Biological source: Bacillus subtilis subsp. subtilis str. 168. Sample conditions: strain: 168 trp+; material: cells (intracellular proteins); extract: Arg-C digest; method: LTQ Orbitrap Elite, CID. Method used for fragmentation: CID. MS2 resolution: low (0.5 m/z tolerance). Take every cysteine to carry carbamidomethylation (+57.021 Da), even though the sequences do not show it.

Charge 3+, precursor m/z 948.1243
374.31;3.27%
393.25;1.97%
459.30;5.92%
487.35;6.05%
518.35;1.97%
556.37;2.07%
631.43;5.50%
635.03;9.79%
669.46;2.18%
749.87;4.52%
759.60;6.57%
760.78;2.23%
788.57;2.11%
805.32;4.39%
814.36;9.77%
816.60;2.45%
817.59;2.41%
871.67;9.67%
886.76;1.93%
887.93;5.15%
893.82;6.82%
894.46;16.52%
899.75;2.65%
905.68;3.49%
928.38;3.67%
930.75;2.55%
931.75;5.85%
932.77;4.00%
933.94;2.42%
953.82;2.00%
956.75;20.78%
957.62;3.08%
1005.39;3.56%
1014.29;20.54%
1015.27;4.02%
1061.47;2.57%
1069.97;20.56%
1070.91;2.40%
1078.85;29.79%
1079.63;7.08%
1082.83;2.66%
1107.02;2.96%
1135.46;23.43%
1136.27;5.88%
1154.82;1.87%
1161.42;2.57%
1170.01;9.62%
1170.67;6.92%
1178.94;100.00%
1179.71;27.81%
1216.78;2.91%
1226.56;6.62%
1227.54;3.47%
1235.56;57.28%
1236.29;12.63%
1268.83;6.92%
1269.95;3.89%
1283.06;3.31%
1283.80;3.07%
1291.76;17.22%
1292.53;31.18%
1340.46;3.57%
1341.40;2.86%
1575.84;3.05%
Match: YPIISIEDGLDENDWEGHKLLTER, confident
Monoisotopic mass: 2841.3821 Da
Backbone bonds with an ion: 16 of 23
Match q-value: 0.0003
Measured neutral mass: 2841.351 Da
Order taken from the database: E12-D14, E16-H18, L21-R24
Matched peaks: y4 518.35, y5 631.43, y6 759.60, y9 1082.83, y10 1268.83, y10(2+) 635.03, y13(2+) 814.36, y14(2+) 871.67, y15(2+) 928.38, y16(2+) 956.75, y17(2+) 1014.29, y18(2+) 1078.85, y19(2+) 1135.46, y20(2+) 1178.94, y21(2+) 1235.56, y22(2+) 1291.76, y23(2+) 1340.46, b3 374.31, b4 487.35, b7 816.60, b8 931.75, b11 1216.78, b5-18 556.37, b6-18 669.46, y18-18(2+) or y18-17(2+) 1069.97, y20-18(2+) or y20-17(2+) 1170.01, y6 isotope 760.78, b8 isotope 932.77, y10 isotope 1269.95